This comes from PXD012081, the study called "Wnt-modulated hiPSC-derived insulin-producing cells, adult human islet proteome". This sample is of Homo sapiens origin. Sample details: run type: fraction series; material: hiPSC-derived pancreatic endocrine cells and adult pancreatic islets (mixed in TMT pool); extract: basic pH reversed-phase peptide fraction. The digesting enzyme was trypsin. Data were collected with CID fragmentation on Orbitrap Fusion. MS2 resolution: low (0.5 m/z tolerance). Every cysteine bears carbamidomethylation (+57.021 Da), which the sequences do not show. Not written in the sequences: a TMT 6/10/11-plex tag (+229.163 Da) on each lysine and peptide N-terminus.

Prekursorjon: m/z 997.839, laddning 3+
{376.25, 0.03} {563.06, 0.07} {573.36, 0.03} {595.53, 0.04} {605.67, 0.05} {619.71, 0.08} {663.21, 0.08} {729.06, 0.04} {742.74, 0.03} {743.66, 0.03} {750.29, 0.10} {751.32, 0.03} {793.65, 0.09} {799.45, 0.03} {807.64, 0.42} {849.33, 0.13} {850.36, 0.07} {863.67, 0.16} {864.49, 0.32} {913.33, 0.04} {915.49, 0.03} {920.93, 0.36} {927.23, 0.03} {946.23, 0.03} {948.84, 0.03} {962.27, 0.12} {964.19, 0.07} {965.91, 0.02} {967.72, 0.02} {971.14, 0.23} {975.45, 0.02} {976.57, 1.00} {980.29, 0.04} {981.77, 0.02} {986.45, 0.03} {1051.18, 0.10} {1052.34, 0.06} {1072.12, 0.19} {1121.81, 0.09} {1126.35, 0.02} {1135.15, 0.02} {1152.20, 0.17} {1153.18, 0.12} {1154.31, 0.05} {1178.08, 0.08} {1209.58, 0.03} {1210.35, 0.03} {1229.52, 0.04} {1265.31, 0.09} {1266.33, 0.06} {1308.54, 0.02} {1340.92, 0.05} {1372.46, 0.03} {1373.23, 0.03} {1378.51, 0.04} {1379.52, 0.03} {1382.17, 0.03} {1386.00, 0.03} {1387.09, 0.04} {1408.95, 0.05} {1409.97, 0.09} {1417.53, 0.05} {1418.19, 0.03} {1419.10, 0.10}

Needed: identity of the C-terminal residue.
R (arginine).

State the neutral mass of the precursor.
2990.495 Da; that is (m/z − 1.00728) times 3.

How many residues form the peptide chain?
Length: 21 residues.

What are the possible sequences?
* YKYPNISCELLTSDVSQMNDR (secure)

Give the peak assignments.
663.21: y(5)
849.33: y(7)
964.19: y(8)
1051.18: y(9)
1152.20: y(10)
1265.31: y(11)
1378.51: y(12)
913.33: b(3)
619.71: b(6)^2+
742.74: b(8)^2+
807.64: b(9)^2+
863.67: b(10)^2+
920.93: b(11)^2+
971.14: b(12)^2+
1072.12: b(14)^2+
1408.95: b(20)^2+
946.23: y(8)-18
750.29: b(2) or y(6)
962.27: b(12)-18^2+ or b(12)-17^2+
1121.81: b(15)^2+ or y(19)^2+
850.36: y(7) isotope
1052.34: y(9) isotope
1153.18: y(10) isotope
1266.33: y(11) isotope
1379.52: y(12) isotope

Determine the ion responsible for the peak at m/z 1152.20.
That peak, m/z 1152.20, is y(10): the last 10 residues (TSDVSQMNDR), charge 1+.

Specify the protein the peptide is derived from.
Serine/threonine-protein phosphatase 6 regulatory subunit 3 (PPP6R3, Q5H9R7), residues 75 to 95.